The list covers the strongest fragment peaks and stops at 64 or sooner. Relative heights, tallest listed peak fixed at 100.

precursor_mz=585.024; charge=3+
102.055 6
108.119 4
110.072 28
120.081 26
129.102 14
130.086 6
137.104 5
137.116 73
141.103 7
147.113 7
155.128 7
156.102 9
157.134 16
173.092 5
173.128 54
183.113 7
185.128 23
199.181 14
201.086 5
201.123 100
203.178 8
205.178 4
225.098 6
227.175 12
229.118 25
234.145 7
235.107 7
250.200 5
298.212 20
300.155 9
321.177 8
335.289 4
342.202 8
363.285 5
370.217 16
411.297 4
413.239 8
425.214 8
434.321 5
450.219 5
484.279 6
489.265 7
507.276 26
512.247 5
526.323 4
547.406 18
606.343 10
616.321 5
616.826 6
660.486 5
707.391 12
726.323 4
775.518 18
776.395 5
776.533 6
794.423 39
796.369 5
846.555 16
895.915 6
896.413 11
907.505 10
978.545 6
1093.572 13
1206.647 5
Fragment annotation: 137.116 [y1-H2O]; 794.423 [y7]; 110.072 [imm. H]; 507.276 [y4]; 298.212 [int ILA]; 775.518 [b7]; 547.406 [b5]; 846.555 [b8]; 370.217 [y3]; 1093.572 [y10]; 707.391 [y6]; 907.505 [y8]; 606.343 [y5]; 300.155 [int LDA]; 342.202 [int LLD]; 413.239 [int ALLD]; 425.214 [int STVH]; 489.265 [y4-H2O]; 155.128 [y1]; 978.545 [y9]; 434.321 [b4]; 660.486 [b6]; 363.285 [b3]; 1206.647 [y11]; 250.200 [b2]; 411.297 [int ILAL]; 335.289 [a3]
Possible identities:
  K[+8.0142]ILALLDALSTVHSQK[+8.0142] | 0.99
Elemental formula: C66[13C]12H137N17[15N]4O23 | Calculated mass: 1752.0480 Da | Matched intensity: 46% | Bond coverage: 13 of 15 | Taxon: Homo sapiens | Stretches of unproven order: K1-I2, S14-Q15

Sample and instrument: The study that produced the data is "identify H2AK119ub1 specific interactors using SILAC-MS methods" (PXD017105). The sample analysed here came from Homo sapiens. Enzymatic digestion was performed using trypsin. Fragment spectra were generated by HCD and measured on Q Exactive.